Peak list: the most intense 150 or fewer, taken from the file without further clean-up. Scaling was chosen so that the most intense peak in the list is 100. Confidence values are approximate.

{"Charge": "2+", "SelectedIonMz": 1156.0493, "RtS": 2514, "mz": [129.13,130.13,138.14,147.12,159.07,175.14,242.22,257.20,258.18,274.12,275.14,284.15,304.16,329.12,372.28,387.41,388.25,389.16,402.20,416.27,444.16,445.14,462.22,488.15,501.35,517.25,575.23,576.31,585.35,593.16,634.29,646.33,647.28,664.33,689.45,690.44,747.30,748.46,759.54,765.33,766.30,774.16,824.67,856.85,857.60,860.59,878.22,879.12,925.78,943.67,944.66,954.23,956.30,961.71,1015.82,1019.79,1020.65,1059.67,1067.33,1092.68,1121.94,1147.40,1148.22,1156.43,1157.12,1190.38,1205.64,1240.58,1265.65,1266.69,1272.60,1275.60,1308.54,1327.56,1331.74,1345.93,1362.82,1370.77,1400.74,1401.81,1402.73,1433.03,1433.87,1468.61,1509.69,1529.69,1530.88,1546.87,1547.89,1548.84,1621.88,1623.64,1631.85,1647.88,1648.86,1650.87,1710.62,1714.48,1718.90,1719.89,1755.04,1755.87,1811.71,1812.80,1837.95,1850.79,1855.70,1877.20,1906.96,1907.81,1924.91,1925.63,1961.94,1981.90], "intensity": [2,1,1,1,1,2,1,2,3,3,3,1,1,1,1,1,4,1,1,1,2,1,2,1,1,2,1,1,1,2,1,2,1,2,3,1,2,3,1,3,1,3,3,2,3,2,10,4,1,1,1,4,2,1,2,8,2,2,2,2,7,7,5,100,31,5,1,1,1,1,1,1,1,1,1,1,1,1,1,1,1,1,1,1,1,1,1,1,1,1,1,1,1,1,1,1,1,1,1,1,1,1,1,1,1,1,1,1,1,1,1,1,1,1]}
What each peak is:
* 129.13 = y1-H2O
* 147.12 = y1
* 159.07 = b2
* 257.20 = y2-H2O
* 258.18 = y2-NH3
* 274.12 = b3
* 275.14 = y2
* 388.25 = y3
* 389.16 = y3 isotope
* 444.16 = b5-H2O
* 445.14 = b5-H2O isotope
* 462.22 = b5
* 501.35 = y4
* 575.23 = b6-H2O
* 585.35 = y5-NH3
* 593.16 = b6
* 646.33 = b7-H2O
* 664.33 = b7
* 689.45 = y6
* 690.44 = y6 isotope
* 747.30 = b8-H2O
* 765.33 = b8
* 766.30 = b8 isotope
* 774.16 = y14 2+
* 824.67 = y15 2+
* 925.78 = y17 2+
* 954.23 = y18 2+
* 1019.79 = y19 2+
* 1147.40 = p-H2O 2+
* 1275.60 = y11
* 1362.82 = y12
* 1546.87 = y14
* 1547.89 = y14 isotope
* 1647.88 = y15
* 1648.86 = y15 isotope
Sequence: SADMGMATPSSSVERDSTILQK - confident
Molecular formula: C93H159N27O37S2
Mass error: +0.4 ppm
Source protein: Probable helicase senataxin (Setx, A2AKX3)
Species: Mus musculus
Observed mass: 2310.084 Da

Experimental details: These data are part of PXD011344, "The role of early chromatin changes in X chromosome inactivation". The specimen is from Mus musculus. Nuclear extracts, anti-FLAG M2 magnetic bead IP, on-bead trypsin/LysC digestion, C18 StageTip desalting; nano-LC on 50 cm C18 column, 100 min gradient, Orbitrap Fusion with HCD fragmentation and ion trap MS2; label-free quantification. Sample conditions: strain: TX1072 female embryonic stem cell line or derived clone; material: embryonic stem cell nuclear extract; extract: anti-FLAG immunoprecipitation, on-bead digest. Digestion: trypsin. Spectra from Orbitrap Fusion, fragmentation method HCD. Low-resolution MS/MS; allow 0.5 m/z on fragment masses.